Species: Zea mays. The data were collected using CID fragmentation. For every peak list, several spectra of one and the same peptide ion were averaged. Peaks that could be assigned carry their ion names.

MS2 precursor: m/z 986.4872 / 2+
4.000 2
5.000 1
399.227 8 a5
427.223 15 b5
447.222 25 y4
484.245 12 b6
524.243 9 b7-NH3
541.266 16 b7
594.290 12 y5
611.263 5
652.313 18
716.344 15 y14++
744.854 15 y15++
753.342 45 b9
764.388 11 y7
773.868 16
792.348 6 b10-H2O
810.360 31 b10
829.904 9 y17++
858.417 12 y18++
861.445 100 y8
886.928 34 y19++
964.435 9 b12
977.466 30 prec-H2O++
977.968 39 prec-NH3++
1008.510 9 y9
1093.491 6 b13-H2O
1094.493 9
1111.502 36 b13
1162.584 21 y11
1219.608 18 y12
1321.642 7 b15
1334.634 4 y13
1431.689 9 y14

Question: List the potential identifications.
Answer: AQGGLGGPN(deam)GPGFPLGFGQSR
Probability correct: 99%